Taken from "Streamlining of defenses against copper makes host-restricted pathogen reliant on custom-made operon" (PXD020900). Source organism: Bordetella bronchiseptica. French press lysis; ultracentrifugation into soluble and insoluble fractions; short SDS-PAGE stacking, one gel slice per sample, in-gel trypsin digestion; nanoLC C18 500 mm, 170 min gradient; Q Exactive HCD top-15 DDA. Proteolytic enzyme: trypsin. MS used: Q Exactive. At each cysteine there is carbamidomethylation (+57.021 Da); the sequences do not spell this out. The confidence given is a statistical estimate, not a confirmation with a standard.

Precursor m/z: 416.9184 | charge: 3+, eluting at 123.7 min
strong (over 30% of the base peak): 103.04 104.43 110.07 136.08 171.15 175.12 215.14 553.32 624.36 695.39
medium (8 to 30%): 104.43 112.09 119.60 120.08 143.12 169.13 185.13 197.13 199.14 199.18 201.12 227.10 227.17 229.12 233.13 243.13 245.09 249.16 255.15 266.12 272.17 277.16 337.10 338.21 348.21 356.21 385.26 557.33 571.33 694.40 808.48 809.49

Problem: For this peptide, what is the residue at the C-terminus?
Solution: Arginine [R].

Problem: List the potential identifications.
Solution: VVELLAAHGLAR
Assignment confidence: 0.99
Close rivals: n/a

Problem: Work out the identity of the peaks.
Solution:
m/z 171.15: a2
m/z 695.39: y7
m/z 175.12: y1
m/z 110.07: H immonium
m/z 624.36: y6
m/z 553.32: y5
m/z 199.14: b2
m/z 277.16: y5 2+
m/z 808.48: y8
m/z 112.09: R-NH3 immonium
m/z 266.12: internal AHG

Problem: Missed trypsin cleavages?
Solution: Missed cleavages: none.